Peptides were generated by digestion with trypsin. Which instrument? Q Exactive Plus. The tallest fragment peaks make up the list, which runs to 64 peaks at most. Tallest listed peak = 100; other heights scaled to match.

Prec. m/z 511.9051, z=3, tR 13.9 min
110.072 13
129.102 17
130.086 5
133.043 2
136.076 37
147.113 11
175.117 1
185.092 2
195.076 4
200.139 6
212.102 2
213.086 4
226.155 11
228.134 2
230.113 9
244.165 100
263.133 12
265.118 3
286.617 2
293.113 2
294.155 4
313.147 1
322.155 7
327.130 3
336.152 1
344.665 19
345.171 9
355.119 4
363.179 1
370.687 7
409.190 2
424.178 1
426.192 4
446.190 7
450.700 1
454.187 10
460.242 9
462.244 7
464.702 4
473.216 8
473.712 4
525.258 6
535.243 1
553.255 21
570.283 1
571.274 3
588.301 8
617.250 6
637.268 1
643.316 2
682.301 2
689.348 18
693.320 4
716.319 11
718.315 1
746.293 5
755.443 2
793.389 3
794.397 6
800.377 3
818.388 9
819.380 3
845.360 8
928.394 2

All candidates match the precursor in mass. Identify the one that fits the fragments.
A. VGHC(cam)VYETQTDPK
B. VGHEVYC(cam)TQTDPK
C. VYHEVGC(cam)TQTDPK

The answer is A.

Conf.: 99%
Assignments: 244.165: y2; 136.076: Imm-Y; 553.255: b5; 689.348: y6; 129.102: a2; 110.072: Imm-H; 716.319: b6; 226.155: y2-18; 147.113: y1; 454.187: b4; 230.113: internal-TQ; 460.242: y4; 818.388: y7; 845.360: b7; 588.301: y5; 446.190: internal-TQTD; 525.258: a5; 130.086: y1-17; 473.712: b8^2+; 355.119: internal-GHC(cam); 213.086: internal-DP; 426.192: a4; 294.155: b3; 464.702: b8-18^2+; 571.274: y5-17; 800.377: y7-18; 265.118: internal-YE-28; 212.102: internal-TQ-18; 293.113: internal-YE; 928.394: b8-18; 185.092: internal-DP-28; 133.043: Imm-C(cam); 570.283: y5-18; 637.268: b11-17^2+; 535.243: b5-18